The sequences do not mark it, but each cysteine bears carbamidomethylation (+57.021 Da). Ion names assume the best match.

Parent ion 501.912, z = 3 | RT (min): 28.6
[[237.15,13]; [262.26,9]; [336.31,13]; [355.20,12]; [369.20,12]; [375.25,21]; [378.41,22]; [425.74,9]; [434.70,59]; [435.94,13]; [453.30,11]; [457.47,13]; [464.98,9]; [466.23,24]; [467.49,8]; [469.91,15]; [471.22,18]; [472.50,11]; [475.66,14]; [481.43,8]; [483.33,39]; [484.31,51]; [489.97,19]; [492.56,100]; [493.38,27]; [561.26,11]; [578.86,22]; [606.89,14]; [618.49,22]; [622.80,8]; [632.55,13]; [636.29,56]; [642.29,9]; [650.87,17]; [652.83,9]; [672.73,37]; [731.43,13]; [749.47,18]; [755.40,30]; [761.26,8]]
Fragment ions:
ion	m/z
y6+	636.29
y7+ +L	749.47
y7++	375.25
y9++ +AL	467.49
b4+	484.31
b6+ +SA	642.29
b7+ +L	755.40
b7++	378.41
b8++ +L	434.70
b10++ +QC	578.86
b12++ +GS	650.87
b4-H2O+	466.23
b3-H2O+ or b7-H2O++	369.20
Plausible peptides:
#1 N(+0.98)RDPSALLQCGSGK: good
PTMs: deamidation on N1
Matched intensity: 42%
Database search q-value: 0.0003
Neutral mass: 1502.714 Da

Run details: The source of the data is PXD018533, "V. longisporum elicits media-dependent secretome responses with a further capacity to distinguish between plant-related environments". The sample was obtained from Verticillium longisporum. Digest: trypsin. Peptides were fragmented with CID and the spectra were recorded on LTQ Orbitrap Velos. MS2 resolution: low (0.5 m/z tolerance).